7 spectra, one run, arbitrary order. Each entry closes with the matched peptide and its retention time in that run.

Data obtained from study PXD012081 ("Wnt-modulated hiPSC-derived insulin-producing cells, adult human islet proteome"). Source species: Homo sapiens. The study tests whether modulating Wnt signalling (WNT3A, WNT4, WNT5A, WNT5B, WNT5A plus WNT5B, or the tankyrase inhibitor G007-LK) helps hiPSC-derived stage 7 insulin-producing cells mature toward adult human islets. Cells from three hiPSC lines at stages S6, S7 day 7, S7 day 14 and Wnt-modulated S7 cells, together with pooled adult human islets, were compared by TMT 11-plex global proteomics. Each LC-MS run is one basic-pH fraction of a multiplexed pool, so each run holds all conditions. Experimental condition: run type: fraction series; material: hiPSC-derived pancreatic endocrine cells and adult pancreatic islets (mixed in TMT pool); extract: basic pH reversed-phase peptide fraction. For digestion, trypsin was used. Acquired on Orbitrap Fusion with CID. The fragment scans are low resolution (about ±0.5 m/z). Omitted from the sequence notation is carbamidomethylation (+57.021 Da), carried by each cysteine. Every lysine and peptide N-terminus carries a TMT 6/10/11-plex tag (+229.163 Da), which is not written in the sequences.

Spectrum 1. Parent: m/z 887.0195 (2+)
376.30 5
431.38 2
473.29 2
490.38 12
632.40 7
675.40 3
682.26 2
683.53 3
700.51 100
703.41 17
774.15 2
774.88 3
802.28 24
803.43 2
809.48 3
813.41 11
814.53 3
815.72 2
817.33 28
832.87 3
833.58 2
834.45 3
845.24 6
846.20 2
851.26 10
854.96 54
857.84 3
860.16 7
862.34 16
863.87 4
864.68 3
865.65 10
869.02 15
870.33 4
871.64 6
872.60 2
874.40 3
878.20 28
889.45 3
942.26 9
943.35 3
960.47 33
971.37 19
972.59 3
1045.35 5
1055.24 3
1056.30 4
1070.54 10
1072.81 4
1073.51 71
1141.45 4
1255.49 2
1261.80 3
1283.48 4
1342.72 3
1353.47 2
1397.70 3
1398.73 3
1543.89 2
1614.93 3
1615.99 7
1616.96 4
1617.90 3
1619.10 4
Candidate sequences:
1. SNSNAVSAIPINK (99%)
Interpreted peaks:
376.30 5 y1
431.38 2 b2
473.29 2 y2-NH3
490.38 12 y2
632.40 7 b4
675.40 3 a5
682.26 2 n/a
683.53 3 y4-NH3
700.51 100 y4
703.41 17 b5
774.15 2 n/a
774.88 3 n/a
802.28 24 b6
803.43 2 b6 13C
809.48 3 n/a
813.41 11 y5
814.53 3 y5 13C
815.72 2 n/a
817.33 28 n/a
832.87 3 n/a
833.58 2 n/a
834.45 3 n/a
845.24 6 n/a
846.20 2 n/a
851.26 10 n/a
854.96 54 n/a
857.84 3 n/a
860.16 7 n/a
862.34 16 n/a
863.87 4 n/a
864.68 3 n/a
865.65 10 n/a
869.02 15 n/a
870.33 4 n/a
871.64 6 n/a
872.60 2 n/a
874.40 3 n/a
878.20 28 precursor-H2O^2
889.45 3 b7
942.26 9 b8-H2O
943.35 3 n/a
960.47 33 b8
971.37 19 y7
972.59 3 n/a
1045.35 5 n/a
1055.24 3 n/a
1056.30 4 n/a
1070.54 10 y8
1072.81 4 n/a
1073.51 71 b9
1141.45 4 n/a
1255.49 2 n/a
1261.80 3 n/a
1283.48 4 n/a
1342.72 3 y11
1353.47 2 n/a
1397.70 3 b12
1398.73 3 b12 13C
1543.89 2 n/a
1614.93 3 n/a
1615.99 7 n/a
1616.96 4 n/a
1617.90 3 n/a
1619.10 4 n/a
RT: 65.5 min

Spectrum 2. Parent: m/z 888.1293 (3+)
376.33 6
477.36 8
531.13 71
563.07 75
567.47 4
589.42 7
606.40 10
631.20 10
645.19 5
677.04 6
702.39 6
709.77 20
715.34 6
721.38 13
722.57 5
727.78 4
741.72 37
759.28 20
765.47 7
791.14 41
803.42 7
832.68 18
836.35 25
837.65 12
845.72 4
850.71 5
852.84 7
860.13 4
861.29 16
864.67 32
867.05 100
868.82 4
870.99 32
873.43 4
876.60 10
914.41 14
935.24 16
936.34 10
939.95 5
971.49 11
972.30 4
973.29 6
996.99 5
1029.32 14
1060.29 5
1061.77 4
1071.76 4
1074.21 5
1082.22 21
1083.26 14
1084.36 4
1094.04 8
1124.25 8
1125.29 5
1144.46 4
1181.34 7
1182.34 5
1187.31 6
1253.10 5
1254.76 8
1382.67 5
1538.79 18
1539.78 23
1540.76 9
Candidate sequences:
1. KFM[Oxidation]QDPMEVFVDDETK (98%)
Interpreted peaks:
376.33 6 y1
477.36 8 y2
531.13 71 n/a
563.07 75 b5^2
567.47 4 n/a
589.42 7 n/a
606.40 10 y3
631.20 10 n/a
645.19 5 n/a
677.04 6 b7^2
702.39 6 n/a
709.77 20 n/a
715.34 6 n/a
721.38 13 y4
722.57 5 y4 13C
727.78 4 n/a
741.72 37 b8^2
759.28 20 n/a
765.47 7 n/a
791.14 41 b9^2
803.42 7 n/a
832.68 18 n/a
836.35 25 y5
837.65 12 n/a
845.72 4 n/a
850.71 5 n/a
852.84 7 n/a
860.13 4 n/a
861.29 16 n/a
864.67 32 b10^2
867.05 100 n/a
868.82 4 n/a
870.99 32 n/a
873.43 4 n/a
876.60 10 n/a
914.41 14 b11^2
935.24 16 y6
936.34 10 y6 13C
939.95 5 n/a
971.49 11 b12^2
972.30 4 n/a
973.29 6 n/a
996.99 5 n/a
1029.32 14 b13^2
1060.29 5 n/a
1061.77 4 n/a
1071.76 4 n/a
1074.21 5 n/a
1082.22 21 n/a
1083.26 14 n/a
1084.36 4 n/a
1094.04 8 n/a
1124.25 8 n/a
1125.29 5 n/a
1144.46 4 n/a
1181.34 7 n/a
1182.34 5 n/a
1187.31 6 n/a
1253.10 5 n/a
1254.76 8 n/a
1382.67 5 n/a
1538.79 18 y11
1539.78 23 n/a
1540.76 9 n/a
RT: 131.7 min

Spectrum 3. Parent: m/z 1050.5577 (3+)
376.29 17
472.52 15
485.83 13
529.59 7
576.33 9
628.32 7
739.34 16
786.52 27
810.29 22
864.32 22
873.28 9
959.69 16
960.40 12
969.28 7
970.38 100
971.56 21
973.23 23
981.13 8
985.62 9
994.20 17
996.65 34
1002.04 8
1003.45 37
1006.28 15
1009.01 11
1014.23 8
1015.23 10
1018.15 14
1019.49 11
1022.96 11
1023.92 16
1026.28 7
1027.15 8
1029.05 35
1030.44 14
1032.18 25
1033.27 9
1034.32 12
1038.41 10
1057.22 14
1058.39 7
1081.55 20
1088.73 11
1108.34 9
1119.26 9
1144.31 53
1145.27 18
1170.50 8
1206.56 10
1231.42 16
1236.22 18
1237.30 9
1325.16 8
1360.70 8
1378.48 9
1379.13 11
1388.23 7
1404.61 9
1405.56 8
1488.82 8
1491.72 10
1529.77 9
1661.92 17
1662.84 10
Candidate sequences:
1. QNPGLAYGNPYSGIQESSSPSPLSIK (99%)
Interpreted peaks:
376.29 17 y1
472.52 15 n/a
485.83 13 y7^2
529.59 7 y8^2
576.33 9 y3
628.32 7 n/a
739.34 16 b5
786.52 27 y5
810.29 22 b6
864.32 22 n/a
873.28 9 y6 or y15^2
959.69 16 n/a
960.40 12 b16^2
969.28 7 n/a
970.38 100 y7
971.56 21 y7 13C
973.23 23 b7
981.13 8 n/a
985.62 9 n/a
994.20 17 n/a
996.65 34 n/a
1002.04 8 n/a
1003.45 37 y17^2 or b17^2
1006.28 15 n/a
1009.01 11 n/a
1014.23 8 n/a
1015.23 10 n/a
1018.15 14 n/a
1019.49 11 n/a
1022.96 11 n/a
1023.92 16 n/a
1026.28 7 n/a
1027.15 8 n/a
1029.05 35 n/a
1030.44 14 b8
1032.18 25 n/a
1033.27 9 n/a
1034.32 12 n/a
1038.41 10 n/a
1057.22 14 n/a
1058.39 7 n/a
1081.55 20 b19-H2O^2
1088.73 11 n/a
1108.34 9 n/a
1119.26 9 n/a
1144.31 53 b9 or y9
1145.27 18 n/a
1170.50 8 y20^2
1206.56 10 y21^2
1231.42 16 y10 or b22^2
1236.22 18 n/a
1237.30 9 n/a
1325.16 8 n/a
1360.70 8 y11
1378.48 9 n/a
1379.13 11 n/a
1388.23 7 n/a
1404.61 9 b11
1405.56 8 b11 13C
1488.82 8 y12
1491.72 10 b12
1529.77 9 n/a
1661.92 17 n/a
1662.84 10 n/a
RT: 137.6 min

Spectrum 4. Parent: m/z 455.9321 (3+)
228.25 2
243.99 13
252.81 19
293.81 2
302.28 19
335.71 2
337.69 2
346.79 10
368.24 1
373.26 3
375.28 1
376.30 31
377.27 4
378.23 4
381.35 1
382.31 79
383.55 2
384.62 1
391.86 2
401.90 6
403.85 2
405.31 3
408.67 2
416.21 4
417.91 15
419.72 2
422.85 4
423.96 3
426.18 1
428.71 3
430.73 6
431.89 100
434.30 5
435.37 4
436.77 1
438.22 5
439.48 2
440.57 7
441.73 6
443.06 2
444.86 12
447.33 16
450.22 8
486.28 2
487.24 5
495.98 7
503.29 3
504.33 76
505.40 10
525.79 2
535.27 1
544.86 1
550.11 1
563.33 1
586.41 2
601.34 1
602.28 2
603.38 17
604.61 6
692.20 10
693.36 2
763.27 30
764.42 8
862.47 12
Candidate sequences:
1. VSM[Oxidation]EAVQK (99%)
Interpreted peaks:
228.25 2 n/a
243.99 13 n/a
252.81 19 y2^2
293.81 2 n/a
302.28 19 y3^2
335.71 2 n/a
337.69 2 n/a
346.79 10 b4^2
368.24 1 n/a
373.26 3 b5-H2O^2
375.28 1 n/a
376.30 31 y1
377.27 4 y1 13C
378.23 4 n/a
381.35 1 n/a
382.31 79 b5^2
383.55 2 n/a
384.62 1 n/a
391.86 2 n/a
401.90 6 n/a
403.85 2 n/a
405.31 3 n/a
408.67 2 n/a
416.21 4 b2
417.91 15 n/a
419.72 2 n/a
422.85 4 b6-H2O^2
423.96 3 n/a
426.18 1 n/a
428.71 3 n/a
430.73 6 n/a
431.89 100 b6^2
434.30 5 n/a
435.37 4 n/a
436.77 1 n/a
438.22 5 n/a
439.48 2 n/a
440.57 7 n/a
441.73 6 n/a
443.06 2 n/a
444.86 12 n/a
447.33 16 n/a
450.22 8 precursor-H2O^3
486.28 2 n/a
487.24 5 n/a
495.98 7 b7^2
503.29 3 n/a
504.33 76 y2
505.40 10 y2 13C
525.79 2 n/a
535.27 1 n/a
544.86 1 n/a
550.11 1 n/a
563.33 1 n/a
586.41 2 y3-NH3
601.34 1 n/a
602.28 2 n/a
603.38 17 y3
604.61 6 n/a
692.20 10 b4
693.36 2 b4 13C
763.27 30 b5
764.42 8 b5 13C
862.47 12 b6
RT: 24.8 min

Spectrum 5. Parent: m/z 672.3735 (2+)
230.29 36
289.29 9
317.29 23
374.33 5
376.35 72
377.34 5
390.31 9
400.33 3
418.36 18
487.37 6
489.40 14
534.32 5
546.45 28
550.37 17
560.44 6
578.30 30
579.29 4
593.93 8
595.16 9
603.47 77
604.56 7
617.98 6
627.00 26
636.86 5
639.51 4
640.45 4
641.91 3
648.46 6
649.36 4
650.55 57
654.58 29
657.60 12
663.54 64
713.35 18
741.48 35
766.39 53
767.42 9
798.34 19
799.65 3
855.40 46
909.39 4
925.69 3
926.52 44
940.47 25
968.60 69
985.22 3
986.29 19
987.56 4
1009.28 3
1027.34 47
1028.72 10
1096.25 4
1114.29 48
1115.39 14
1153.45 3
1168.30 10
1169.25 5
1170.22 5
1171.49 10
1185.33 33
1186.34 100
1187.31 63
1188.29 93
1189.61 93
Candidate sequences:
1. STCYGGIK (99%)
Interpreted peaks:
230.29 36 n/a
289.29 9 a1
317.29 23 b1
374.33 5 n/a
376.35 72 y1
377.34 5 y1 13C
390.31 9 a2
400.33 3 b2-H2O
418.36 18 b2
487.37 6 n/a
489.40 14 y2
534.32 5 n/a
546.45 28 y3
550.37 17 a3
560.44 6 b3-H2O
578.30 30 b3
579.29 4 b3 13C
593.93 8 n/a
595.16 9 n/a
603.47 77 y4
604.56 7 y4 13C
617.98 6 n/a
627.00 26 n/a
636.86 5 n/a
639.51 4 n/a
640.45 4 n/a
641.91 3 n/a
648.46 6 n/a
649.36 4 n/a
650.55 57 n/a
654.58 29 n/a
657.60 12 n/a
663.54 64 precursor-H2O^2
713.35 18 a4
741.48 35 b4
766.39 53 y5
767.42 9 y5 13C
798.34 19 b5
799.65 3 n/a
855.40 46 b6
909.39 4 n/a
925.69 3 n/a
926.52 44 y6
940.47 25 a7
968.60 69 b7
985.22 3 n/a
986.29 19 n/a
987.56 4 n/a
1009.28 3 n/a
1027.34 47 n/a
1028.72 10 n/a
1096.25 4 n/a
1114.29 48 n/a
1115.39 14 n/a
1153.45 3 n/a
1168.30 10 n/a
1169.25 5 n/a
1170.22 5 n/a
1171.49 10 n/a
1185.33 33 n/a
1186.34 100 n/a
1187.31 63 n/a
1188.29 93 n/a
1189.61 93 n/a
RT: 27.6 min

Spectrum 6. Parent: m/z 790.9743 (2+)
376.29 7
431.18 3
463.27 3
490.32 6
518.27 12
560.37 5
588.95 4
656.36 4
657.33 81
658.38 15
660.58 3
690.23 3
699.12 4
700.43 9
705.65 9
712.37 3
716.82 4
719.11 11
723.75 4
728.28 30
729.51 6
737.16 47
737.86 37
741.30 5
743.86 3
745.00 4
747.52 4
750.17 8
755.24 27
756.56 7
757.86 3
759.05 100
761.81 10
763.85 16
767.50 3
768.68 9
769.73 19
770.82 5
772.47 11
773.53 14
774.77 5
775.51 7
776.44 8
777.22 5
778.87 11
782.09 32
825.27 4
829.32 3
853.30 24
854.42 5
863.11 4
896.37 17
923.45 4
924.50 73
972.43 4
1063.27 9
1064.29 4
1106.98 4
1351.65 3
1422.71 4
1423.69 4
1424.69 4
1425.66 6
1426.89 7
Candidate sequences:
1. SNSPLPVPPSK (99%)
Interpreted peaks:
376.29 7 y1
431.18 3 b2
463.27 3 y2
490.32 6 a3
518.27 12 b3
560.37 5 y3
588.95 4 n/a
656.36 4 n/a
657.33 81 y4
658.38 15 y4 13C
660.58 3 n/a
690.23 3 n/a
699.12 4 n/a
700.43 9 n/a
705.65 9 n/a
712.37 3 n/a
716.82 4 n/a
719.11 11 n/a
723.75 4 n/a
728.28 30 b5
729.51 6 n/a
737.16 47 n/a
737.86 37 n/a
741.30 5 n/a
743.86 3 n/a
745.00 4 n/a
747.52 4 n/a
750.17 8 n/a
755.24 27 n/a
756.56 7 y5
757.86 3 n/a
759.05 100 n/a
761.81 10 n/a
763.85 16 n/a
767.50 3 n/a
768.68 9 n/a
769.73 19 n/a
770.82 5 n/a
772.47 11 n/a
773.53 14 n/a
774.77 5 n/a
775.51 7 n/a
776.44 8 n/a
777.22 5 n/a
778.87 11 n/a
782.09 32 precursor-H2O^2
825.27 4 b6
829.32 3 n/a
853.30 24 y6
854.42 5 y6 13C
863.11 4 n/a
896.37 17 a7
923.45 4 n/a
924.50 73 b7
972.43 4 n/a
1063.27 9 n/a
1064.29 4 n/a
1106.98 4 n/a
1351.65 3 n/a
1422.71 4 n/a
1423.69 4 n/a
1424.69 4 n/a
1425.66 6 n/a
1426.89 7 n/a
RT: 64.8 min

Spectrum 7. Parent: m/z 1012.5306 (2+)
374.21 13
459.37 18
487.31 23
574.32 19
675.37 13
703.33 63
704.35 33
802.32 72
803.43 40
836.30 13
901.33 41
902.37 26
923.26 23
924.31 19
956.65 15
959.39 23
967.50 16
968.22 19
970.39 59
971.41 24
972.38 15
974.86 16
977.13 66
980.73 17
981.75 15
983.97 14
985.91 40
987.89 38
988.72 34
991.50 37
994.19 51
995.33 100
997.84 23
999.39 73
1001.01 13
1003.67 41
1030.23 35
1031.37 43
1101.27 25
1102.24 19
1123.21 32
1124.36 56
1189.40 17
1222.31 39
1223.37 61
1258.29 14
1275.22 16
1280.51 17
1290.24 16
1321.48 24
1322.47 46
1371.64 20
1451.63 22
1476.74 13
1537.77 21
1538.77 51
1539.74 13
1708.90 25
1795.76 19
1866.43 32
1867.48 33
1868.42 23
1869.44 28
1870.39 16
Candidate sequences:
1. SGLSEVVEASSLSWSTR (99%)
Interpreted peaks:
374.21 13 b2
459.37 18 n/a
487.31 23 n/a
574.32 19 b4
675.37 13 n/a
703.33 63 b5
704.35 33 b5 13C
802.32 72 b6
803.43 40 b6 13C
836.30 13 y7
901.33 41 b7
902.37 26 b7 13C
923.26 23 y8
924.31 19 n/a
956.65 15 n/a
959.39 23 n/a
967.50 16 n/a
968.22 19 n/a
970.39 59 n/a
971.41 24 n/a
972.38 15 n/a
974.86 16 n/a
977.13 66 n/a
980.73 17 n/a
981.75 15 n/a
983.97 14 n/a
985.91 40 n/a
987.89 38 n/a
988.72 34 n/a
991.50 37 n/a
994.19 51 y9
995.33 100 n/a
997.84 23 n/a
999.39 73 n/a
1001.01 13 n/a
1003.67 41 precursor-H2O^2
1030.23 35 b8
1031.37 43 n/a
1101.27 25 b9
1102.24 19 b9 13C
1123.21 32 y10
1124.36 56 n/a
1189.40 17 n/a
1222.31 39 y11
1223.37 61 n/a
1258.29 14 n/a
1275.22 16 b11
1280.51 17 n/a
1290.24 16 n/a
1321.48 24 y12
1322.47 46 n/a
1371.64 20 n/a
1451.63 22 n/a
1476.74 13 n/a
1537.77 21 n/a
1538.77 51 n/a
1539.74 13 n/a
1708.90 25 n/a
1795.76 19 n/a
1866.43 32 n/a
1867.48 33 n/a
1868.42 23 n/a
1869.44 28 n/a
1870.39 16 n/a
RT: 133.0 min